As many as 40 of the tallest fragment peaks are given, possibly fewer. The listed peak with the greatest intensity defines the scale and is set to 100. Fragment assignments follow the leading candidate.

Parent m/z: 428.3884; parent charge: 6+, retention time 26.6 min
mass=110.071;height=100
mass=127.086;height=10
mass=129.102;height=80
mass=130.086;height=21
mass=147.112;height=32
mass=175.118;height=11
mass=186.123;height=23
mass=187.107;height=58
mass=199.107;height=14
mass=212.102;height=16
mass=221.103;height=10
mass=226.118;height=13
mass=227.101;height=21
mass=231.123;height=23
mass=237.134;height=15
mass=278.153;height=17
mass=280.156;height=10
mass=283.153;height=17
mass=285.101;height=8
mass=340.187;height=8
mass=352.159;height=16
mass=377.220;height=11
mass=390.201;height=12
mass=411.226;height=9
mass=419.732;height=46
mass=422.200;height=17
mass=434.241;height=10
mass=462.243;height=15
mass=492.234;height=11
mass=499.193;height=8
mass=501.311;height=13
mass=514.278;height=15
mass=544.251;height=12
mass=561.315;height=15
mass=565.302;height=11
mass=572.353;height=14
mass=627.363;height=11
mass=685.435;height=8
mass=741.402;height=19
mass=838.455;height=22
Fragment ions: 147.112: y1+ +K, 278.153: y2+ +M, 377.220: y3+ +V, 514.278: y4+ +H, 627.363: y5+ +L, 741.402: y6+ +N, 838.455: y7+ +P, 419.732: y7++, 280.156: y7+++, 352.159: b3+ +DVH, 499.193: b4+ +M(+15.99), 544.251: b9++, 129.102: y1-H2O+, 130.086: y1-NH3+, 422.200: b7-H2O++, 187.107: a2+, 199.107: internal PE-CO, 212.102: internal PN, 227.101: internal PE, 237.134: internal VH, 285.101: internal HM(+15.99), 340.187: internal PEL, 462.243: internal PNLH, 561.315: internal PNLHV, 110.071: imm(H)
Matches:
1) DVHM(+15.99)PKHPELADKNVPNLHVMK, fairly high, 90%
PTMs: oxidation on M4
Elemental formula: C112H181N33O32S2
Calculated mass: 2564.2992 Da
Bonds covered: 10 of 21

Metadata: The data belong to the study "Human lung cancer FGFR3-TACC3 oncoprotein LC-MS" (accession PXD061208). The sample was prepared from Homo sapiens. Sample details: strain: A549; material: cell lysate immunoprecipitate; genotype: FGFR3 overexpression; extract: anti-FLAG immunoprecipitation. The proteins underwent trypsin digestion. Tandem mass spectra were obtained on Orbitrap Exploris 480 by means of HCD fragmentation.